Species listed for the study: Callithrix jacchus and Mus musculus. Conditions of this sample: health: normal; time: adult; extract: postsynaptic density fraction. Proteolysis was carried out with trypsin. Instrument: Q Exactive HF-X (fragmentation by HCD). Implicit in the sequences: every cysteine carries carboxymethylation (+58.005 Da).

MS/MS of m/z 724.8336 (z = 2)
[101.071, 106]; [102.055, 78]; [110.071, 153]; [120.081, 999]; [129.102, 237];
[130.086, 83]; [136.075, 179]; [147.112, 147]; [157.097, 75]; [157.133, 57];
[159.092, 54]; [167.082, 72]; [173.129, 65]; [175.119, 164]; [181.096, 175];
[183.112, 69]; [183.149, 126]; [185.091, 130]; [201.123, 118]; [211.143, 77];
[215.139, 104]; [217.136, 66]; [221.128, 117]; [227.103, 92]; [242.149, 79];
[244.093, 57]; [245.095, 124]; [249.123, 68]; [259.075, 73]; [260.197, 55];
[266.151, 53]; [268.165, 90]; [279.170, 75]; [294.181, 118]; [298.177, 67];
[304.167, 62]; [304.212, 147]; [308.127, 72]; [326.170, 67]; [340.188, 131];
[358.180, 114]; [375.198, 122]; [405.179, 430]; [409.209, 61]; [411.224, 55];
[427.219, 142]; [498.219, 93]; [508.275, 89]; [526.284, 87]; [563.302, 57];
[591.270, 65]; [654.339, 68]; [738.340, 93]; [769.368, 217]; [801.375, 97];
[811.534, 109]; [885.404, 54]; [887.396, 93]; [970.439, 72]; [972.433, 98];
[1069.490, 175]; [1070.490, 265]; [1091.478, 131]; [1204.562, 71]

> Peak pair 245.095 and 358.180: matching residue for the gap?
The peaks are 113.085 apart, matching leucine or isoleucine (L/I) with residue mass 113.084.

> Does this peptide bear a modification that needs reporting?
Yes. What should be reported: oxidation on M1.

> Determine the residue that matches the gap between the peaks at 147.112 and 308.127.
The difference is 161.015, which corresponds to cysteine (C) with carboxymethylation, residue mass 161.015.

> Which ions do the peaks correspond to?
147.112 [y_1], 308.127 [y_2], 405.179 [y_3], 887.396 [y_7], 1091.478 [y_9], 1204.562 [y_10], 245.095 [b_2], 358.180 [b_3], 129.102 [y_1-H2O], 130.086 [y_1-NH3], 181.096 [b_2-CH4SO], 294.181 [b_3-CH4SO], 268.165 [PLG internal], 120.081 [imm(F)]

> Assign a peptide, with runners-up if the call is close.
M(+15.99)PLGFTFSFPCK, 0.99

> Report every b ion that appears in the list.
b2 and b3.